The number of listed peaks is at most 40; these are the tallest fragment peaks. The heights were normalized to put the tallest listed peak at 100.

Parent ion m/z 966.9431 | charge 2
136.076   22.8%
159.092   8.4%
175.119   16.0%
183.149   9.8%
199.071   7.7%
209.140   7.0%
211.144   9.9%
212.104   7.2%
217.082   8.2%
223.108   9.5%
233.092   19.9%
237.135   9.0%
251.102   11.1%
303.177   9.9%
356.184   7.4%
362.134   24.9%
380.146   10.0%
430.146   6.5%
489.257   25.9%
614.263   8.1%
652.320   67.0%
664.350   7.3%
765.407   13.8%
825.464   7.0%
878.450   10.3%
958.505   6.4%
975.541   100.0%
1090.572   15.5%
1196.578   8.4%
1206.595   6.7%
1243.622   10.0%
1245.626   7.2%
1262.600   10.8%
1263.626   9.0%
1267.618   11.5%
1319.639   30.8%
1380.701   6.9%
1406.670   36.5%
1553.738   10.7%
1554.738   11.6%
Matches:
- YSEFSGGDDPLIYWQR (confidence 99%)
Mods: none
Calculated mass: 1931.8690 Da
Intensity explained: 77%
Order taken from the database: Y1-S2, G6-D8, P10-L11
Interpreted peaks: 136.076 Y immonium, 159.092 W immonium, 175.119 y1, 183.149 PL-CO internal, 199.071 SE-H2O internal, 211.144 PL internal, 217.082 SE internal, 223.108 a2, 233.092 b2-H2O, 251.102 b2, 303.177 y2, 362.134 b3-H2O, 380.146 b3, 489.257 y3, 652.320 y4, 765.407 y5, 975.541 y7, 1090.572 y8, 1319.639 y11, 1406.670 y12, 1553.738 y13, 1554.738 y13 M+1

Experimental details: Derived from Homo sapiens. Recorded for this sample: strain: HEK293T; material: cells; treatment: paclitaxel (mitotic arrest); time: mitosis; medium: DMEM with 10% fetal bovine serum; extract: anti-FLAG immunoprecipitation, in-gel digest. Enzymatic digestion was performed using trypsin. Instrument used: Q Exactive HF. Fragmentation used: HCD.